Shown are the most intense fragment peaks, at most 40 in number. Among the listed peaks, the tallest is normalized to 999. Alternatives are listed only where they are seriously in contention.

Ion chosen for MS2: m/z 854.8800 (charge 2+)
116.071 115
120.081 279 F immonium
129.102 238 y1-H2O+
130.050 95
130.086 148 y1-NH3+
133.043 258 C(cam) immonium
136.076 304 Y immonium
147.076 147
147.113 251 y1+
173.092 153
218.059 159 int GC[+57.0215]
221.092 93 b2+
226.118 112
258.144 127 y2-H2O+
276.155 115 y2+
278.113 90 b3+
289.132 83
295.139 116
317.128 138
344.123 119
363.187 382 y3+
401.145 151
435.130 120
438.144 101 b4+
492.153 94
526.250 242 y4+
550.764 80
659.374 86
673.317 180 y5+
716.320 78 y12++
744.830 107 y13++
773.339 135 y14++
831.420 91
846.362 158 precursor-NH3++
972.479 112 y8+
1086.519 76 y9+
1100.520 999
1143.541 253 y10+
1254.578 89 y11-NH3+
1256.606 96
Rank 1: YGGC[+57.0215]QGNGNKFYSEK
Estimated probability: 0.90
Not ruled out: nothing close
PTMs: carbamidomethylation on C4
Molecular formula: C73H105N21O25S
Precursor mass error: +8.4 ppm
Intensity explained: 59%
From protein: Protein AMBP (AMBP, P02760)
Location: 317-331
Species: Homo sapiens
Observed mass: 1707.745 Da
Order not shown by the fragments: G8-K10

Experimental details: This one is from Homo sapiens. The sample: material: urine; clinical group: healthy; extract: protein fraction (ultrafiltration retentate, digested); fraction: fraction 3-5; method: LC-MS/MS, Q Exactive. Acquired with HCD fragmentation.